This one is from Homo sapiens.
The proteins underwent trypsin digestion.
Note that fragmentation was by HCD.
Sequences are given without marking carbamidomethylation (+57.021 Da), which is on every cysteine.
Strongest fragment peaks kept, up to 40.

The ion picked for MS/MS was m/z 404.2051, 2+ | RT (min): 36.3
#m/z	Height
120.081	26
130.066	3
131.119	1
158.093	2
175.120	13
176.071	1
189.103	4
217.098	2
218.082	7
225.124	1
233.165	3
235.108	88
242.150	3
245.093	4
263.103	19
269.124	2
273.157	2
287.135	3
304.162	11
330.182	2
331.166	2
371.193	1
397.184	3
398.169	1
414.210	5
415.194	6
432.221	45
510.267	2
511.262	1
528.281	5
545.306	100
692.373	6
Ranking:
1. N(+0.98)FLQER (confidence 99%)
Modified residues: deamidation on N1; Elemental formula: C35H54N10O12; Monoisotopic mass: 806.3923 Da; Precursor error: +4.2 ppm; Explained intensity: 90%; Backbone bonds with an ion: 5 of 5; Order not fixed by the main ion series: none
Annotated peaks: y1 +R (175.120); y2 +E (304.162); y3 +Q (432.221); y4 +L (545.306); y4^2 (273.157); y5 +F (692.373); b2 +N(+0.98)F (263.103); y1-17 (158.093); y2-17 (287.135); y3-18 (414.210); y3-17 (415.194); y4-17 (528.281); b2-18 (245.093); a2 (235.108); int LQ (242.150); int LQE (371.193); immonium F (120.081)